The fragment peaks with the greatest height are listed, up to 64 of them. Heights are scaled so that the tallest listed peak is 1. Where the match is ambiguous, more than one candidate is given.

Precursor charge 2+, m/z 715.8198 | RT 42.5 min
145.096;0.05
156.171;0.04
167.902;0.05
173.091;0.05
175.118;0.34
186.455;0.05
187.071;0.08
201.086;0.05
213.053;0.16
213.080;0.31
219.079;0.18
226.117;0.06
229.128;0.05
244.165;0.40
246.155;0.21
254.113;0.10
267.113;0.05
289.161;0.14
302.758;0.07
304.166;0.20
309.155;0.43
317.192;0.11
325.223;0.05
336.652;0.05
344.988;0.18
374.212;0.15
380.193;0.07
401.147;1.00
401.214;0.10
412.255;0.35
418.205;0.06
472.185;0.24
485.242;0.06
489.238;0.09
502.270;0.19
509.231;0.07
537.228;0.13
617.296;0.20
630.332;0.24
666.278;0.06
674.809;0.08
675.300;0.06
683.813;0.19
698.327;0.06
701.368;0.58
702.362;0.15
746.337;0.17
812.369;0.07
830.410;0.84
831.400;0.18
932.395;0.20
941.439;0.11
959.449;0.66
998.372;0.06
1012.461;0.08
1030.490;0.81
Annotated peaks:
- 175.118: y1 +R
- 246.155: y2 +A
- 374.212: y3 +Q
- 502.270: y4 +Q
- 630.332: y5 +Q
- 701.368: y6 +A
- 830.410: y7 +E
- 959.449: y8 +E
- 1030.490: y9 +A
- 254.113: b3 +(-17.03)-QAA
- 401.147: b4 +M(+15.99)
- 472.185: b5 +A
- 229.128: y2-NH3
- 485.242: y4-NH3
- 941.439: y8-H2O
- 537.228: b6-CH4SO
- 226.117: a3
- 173.091: internal-AE-CO
- 201.086: internal-AE
- 219.079: internal-AM(+15.99)
Suggested sequence: (-17.03)-QAAM(+15.99)AEEAQQQAR 99%
Modifications: cyclisation to pyroglutamate on the N-terminus and oxidation on M4
Elemental formula: C56H91N19O23S
Explained intensity: 56%
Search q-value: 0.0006
Source protein: Uncharacterized protein (CHLRE_06g283500v5, A0A2K3DPT2)
Position in protein: 729-741
Species: Chlamydomonas reinhardtii
Neutral mass: 1429.625 Da

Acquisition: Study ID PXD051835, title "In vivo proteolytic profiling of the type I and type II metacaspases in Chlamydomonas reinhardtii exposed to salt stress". The biological source of the sample is Chlamydomonas reinhardtii. Sample conditions: material: cells; extract: N-terminal peptides enriched by strong cation exchange; mix: wild type (light label) and metacaspase mutant (heavy label). Protease for the digest: trypsin. Precursors were fragmented using HCD; instrument: Q Exactive HF.